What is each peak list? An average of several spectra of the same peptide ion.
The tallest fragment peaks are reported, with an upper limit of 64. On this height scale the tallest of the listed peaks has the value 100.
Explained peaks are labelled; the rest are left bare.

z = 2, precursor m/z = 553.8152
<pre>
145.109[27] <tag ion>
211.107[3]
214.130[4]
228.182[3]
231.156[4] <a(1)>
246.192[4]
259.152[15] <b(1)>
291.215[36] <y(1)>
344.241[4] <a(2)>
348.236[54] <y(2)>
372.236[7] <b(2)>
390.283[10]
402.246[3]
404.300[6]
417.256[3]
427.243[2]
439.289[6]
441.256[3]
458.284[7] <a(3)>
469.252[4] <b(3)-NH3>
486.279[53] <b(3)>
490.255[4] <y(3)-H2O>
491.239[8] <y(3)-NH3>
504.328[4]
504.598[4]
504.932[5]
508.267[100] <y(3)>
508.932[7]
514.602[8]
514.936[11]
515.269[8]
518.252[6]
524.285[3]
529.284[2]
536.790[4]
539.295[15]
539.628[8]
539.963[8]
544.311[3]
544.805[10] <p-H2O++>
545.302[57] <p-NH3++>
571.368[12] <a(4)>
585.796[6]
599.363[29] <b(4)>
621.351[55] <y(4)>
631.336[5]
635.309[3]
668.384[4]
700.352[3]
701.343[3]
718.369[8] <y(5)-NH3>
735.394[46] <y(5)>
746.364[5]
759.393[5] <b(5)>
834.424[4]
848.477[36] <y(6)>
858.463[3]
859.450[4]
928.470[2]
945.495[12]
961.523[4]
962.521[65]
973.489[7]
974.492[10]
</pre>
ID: [iTRAQ4plex]-NLNLC[Carbamidomethyl]GK[iTRAQ4plex]
Confidence in the match: 99%
Alternatives: -
Monoisotopic mass: 1105.6157 Da; Matched intensity: 67%; Backbone bonds with an ion: 6 of 6

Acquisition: The biological source of the sample is Plasmodium falciparum. The method of fragmentation was HCD.